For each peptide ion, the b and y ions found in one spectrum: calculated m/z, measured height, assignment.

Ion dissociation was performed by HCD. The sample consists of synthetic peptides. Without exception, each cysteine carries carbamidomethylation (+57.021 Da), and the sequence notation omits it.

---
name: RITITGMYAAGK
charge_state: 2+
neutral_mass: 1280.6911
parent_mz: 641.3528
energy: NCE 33
mz: [147.113, 204.134, 275.171, 346.208, 387.221, 468.752, 484.324, 504.271, 509.272, 585.372, 642.393, 697.334, 773.434, 798.381, 911.466, 936.497, 1007.534, 1078.571, 1135.593]
intensity: [48, 100, 63, 28, 9, 14, 4, 7, 11, 4, 33, 3, 97, 3, 2, 54, 58, 57, 28]
ann: ["y1+", "y2+", "y3+", "y4+", "b7++", "b8++", "b4+", "b9++", "y5+", "b5+", "b6+", "y7+", "b7+", "y8+", "y9+", "b8+", "b9+", "b10+", "b11+"]

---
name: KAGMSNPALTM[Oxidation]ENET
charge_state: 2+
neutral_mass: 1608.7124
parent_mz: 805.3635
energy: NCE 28
mz: [120.066, 200.139, 363.151, 379.187, 388.201, 475.233, 486.253, 559.770, 589.276, 624.292, 639.229, 681.313, 686.329, 740.277, 745.834, 757.366, 870.450, 971.498, 1021.451, 1118.533, 1247.576, 1361.619]
intensity: [5, 4, 9, 3, 12, 13, 6, 5, 55, 6, 6, 9, 8, 14, 46, 43, 100, 38, 21, 22, 15, 6]
ann: ["y1+", "b2+", "y3+", "b8++", "b4+", "b5+", "b10++", "b11++", "b6+", "b12++", "y5+", "b13++", "b7+", "y6+", "b14++", "b8+", "b9+", "b10+", "y9+", "b11+", "b12+", "b13+"]

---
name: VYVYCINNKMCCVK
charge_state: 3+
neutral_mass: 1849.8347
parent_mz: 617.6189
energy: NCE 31
mz: [136.075, 147.113, 246.181, 263.139, 362.207, 406.212, 470.214, 527.236, 566.242, 583.778, 663.793, 697.283, 745.325, 794.859, 825.378, 876.390, 939.421, 1053.464, 1166.548, 1326.578, 1489.642]
intensity: [100, 11, 7, 82, 6, 8, 1, 5, 15, 11, 51, 17, 90, 88, 8, 26, 9, 25, 13, 9, 3]
ann: ["imm. Y", "y1+", "y2+", "b2+", "b3+", "y3+", "y7++", "y8++", "y4+", "y9++", "y10++", "y5+", "y11++", "y12++", "y6+", "y13++", "y7+", "y8+", "y9+", "y10+", "y11+"]